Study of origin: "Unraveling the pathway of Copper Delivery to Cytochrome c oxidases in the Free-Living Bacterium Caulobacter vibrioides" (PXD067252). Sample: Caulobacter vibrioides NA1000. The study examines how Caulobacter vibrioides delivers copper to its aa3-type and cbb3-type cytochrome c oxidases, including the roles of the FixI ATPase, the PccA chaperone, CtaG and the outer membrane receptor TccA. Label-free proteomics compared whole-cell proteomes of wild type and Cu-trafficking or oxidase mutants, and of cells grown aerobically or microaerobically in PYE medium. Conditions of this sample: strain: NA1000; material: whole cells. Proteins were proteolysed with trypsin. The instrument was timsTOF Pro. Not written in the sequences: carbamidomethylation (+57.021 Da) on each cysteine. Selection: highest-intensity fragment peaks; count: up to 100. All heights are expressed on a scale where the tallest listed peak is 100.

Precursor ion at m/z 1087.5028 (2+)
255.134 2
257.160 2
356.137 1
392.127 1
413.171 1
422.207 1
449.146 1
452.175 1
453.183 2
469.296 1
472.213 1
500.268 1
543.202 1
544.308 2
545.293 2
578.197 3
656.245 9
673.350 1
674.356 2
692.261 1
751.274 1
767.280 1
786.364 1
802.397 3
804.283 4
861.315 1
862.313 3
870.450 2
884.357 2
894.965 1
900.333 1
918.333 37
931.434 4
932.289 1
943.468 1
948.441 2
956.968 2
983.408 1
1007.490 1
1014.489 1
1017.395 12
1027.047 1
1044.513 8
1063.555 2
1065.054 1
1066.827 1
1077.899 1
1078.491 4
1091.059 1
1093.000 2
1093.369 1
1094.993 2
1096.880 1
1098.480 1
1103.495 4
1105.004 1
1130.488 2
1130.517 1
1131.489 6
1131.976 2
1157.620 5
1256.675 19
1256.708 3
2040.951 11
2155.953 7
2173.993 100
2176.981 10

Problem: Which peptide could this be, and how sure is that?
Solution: SSQKIEEELLVGGPEEGEED, probability 99%

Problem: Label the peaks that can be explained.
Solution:
* 2173.993 = precursor
* 918.333 = y9
* 1256.675 = b11
* 1017.395 = y10
* 2040.951 = b19
* 1044.513 = b9
* 1157.620 = b10
* 804.283 = y7
* 1078.491 = precursor-18^2
* 931.434 = b8
* 578.197 = y5
* 802.397 = b7
* 1130.488 = y11
* 544.308 = b5
* 900.333 = y9-18
* 673.350 = b6
* 449.146 = y4
* 392.127 = y3
* 861.315 = y8
* 500.268 = internal-KIEE

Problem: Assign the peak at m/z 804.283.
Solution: m/z 804.283 is y7: the last 7 residues (PEEGEED), charge 1+.

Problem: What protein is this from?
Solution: Protein RecA (recA, B8H3I7), residues 337 to 356.